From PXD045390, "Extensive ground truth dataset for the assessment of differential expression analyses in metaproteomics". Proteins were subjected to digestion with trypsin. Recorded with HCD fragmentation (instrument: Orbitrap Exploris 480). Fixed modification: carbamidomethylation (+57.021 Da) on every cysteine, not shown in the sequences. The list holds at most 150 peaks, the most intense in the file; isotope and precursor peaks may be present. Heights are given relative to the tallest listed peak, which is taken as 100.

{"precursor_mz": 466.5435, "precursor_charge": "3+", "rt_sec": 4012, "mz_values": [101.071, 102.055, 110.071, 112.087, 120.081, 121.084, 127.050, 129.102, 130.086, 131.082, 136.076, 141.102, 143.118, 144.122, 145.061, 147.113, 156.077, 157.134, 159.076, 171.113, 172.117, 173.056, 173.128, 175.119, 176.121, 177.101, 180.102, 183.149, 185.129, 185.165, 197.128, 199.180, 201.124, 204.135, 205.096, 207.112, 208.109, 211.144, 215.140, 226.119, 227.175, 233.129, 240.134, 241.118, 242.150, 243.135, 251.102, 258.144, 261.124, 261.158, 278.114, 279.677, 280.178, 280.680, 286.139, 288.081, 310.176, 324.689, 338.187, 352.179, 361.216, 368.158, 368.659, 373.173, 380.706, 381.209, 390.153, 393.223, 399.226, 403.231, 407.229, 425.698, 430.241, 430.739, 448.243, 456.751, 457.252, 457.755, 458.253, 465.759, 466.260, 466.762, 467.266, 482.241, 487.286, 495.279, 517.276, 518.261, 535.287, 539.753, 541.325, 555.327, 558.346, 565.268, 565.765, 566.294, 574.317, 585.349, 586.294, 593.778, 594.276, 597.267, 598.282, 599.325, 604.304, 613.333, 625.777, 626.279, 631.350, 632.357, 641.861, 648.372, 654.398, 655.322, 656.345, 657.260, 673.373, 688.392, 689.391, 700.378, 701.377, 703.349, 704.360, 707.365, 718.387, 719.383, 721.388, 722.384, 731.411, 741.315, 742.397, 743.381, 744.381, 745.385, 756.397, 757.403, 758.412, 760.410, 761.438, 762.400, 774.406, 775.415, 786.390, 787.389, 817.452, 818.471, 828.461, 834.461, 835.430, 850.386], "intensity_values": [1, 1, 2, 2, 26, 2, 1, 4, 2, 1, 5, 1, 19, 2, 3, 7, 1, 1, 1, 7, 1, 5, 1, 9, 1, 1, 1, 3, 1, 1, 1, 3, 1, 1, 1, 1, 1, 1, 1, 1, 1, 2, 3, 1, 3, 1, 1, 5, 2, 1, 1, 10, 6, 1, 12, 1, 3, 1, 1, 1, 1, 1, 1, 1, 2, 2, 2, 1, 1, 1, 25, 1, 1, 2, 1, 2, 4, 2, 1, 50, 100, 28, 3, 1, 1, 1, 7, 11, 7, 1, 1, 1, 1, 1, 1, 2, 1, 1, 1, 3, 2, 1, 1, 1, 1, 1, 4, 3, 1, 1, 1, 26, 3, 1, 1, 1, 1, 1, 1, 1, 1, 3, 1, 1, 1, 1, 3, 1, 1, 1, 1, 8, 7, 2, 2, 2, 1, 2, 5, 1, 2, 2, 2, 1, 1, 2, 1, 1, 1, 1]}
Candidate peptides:
1. FGDDIM[Oxidation]HYVER, probability 99%
Modified residues: oxidation on M6
Molecular formula: C61H88N16O20S
Monoisotopic mass: 1396.6082 Da
Precursor error: +0.4 ppm
Backbone bonds with an ion: 9 of 10
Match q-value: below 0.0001
Neutral mass: 1396.609 Da
Residues whose order the peaks leave open: V9-E10
Matched peaks: 102.055 imm E; 110.071 imm H; 112.087 imm R-NH3; 120.081 imm F; 121.084 imm F isotope; 136.076 imm Y; 175.119 y1; 176.121 y1 isotope; 177.101 a2; 205.096 b2; 352.179 y5^2+; 403.231 y3; 425.698 y6^2+; 482.241 y7^2+; 539.753 y8^2+; 565.268 y9-CH4SO^2+; 565.765 y9-CH4SO^2+ isotope; 566.294 y4; 593.778 y10-CH4SO^2+; 594.276 y10-CH4SO^2+ isotope; 597.267 y9^2+; 625.777 y10^2+; 626.279 y10^2+ isotope; 703.349 y5; 786.390 y6-CH4SO; 787.389 y6-CH4SO isotope; 850.386 y6
Looks chimeric with: DGLIQPYK, charge 2, m/z 467.26; its peaks: 147.113 y1; 173.056 b2; 286.139 b3; 310.176 y2; 399.226 b4; 407.229 y3; 535.287 y4; 648.372 y5; 818.471 y7